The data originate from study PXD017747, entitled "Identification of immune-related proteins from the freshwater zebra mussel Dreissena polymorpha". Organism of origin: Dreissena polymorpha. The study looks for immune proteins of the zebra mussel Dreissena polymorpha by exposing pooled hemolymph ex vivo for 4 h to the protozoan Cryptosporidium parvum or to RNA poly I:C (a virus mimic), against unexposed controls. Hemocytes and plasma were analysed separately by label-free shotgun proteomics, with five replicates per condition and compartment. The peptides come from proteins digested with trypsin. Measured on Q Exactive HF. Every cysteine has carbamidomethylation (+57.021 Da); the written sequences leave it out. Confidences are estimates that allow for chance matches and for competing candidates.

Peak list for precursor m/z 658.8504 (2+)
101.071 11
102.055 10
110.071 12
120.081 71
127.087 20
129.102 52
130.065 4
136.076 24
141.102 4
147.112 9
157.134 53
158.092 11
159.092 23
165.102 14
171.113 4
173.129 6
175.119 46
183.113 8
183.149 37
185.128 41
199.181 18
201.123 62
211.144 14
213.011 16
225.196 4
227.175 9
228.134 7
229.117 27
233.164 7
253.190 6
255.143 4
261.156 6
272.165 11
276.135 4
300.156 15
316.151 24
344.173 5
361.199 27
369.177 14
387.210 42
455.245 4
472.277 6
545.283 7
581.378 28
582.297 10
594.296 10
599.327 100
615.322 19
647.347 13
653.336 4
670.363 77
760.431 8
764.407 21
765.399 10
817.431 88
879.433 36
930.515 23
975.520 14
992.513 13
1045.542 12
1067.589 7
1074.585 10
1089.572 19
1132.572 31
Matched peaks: y1+ +R (175.119); y6+ (599.327); y7+ +A (670.363); y8+ +F (817.431); y9+ +L (930.515); y10+ +D (1045.542); y11+ +S (1132.572); b2+ +AL (185.128); y1-NH3+ (158.092); y6-NH3+ (582.297); y7-NH3+ (653.336); b4-H2O+ (369.177); a2+ (157.134); int(LS-CO) (173.129); int(LS-H2O) (183.113); int(LS) (201.123); int(DL) (229.117); int(LSD) (316.151); imm(F) (120.081)
Likeliest peptide: ALSDLFAPGNGVR
Posterior probability: 99%
Modified residues: none
Bond coverage: 7 of 12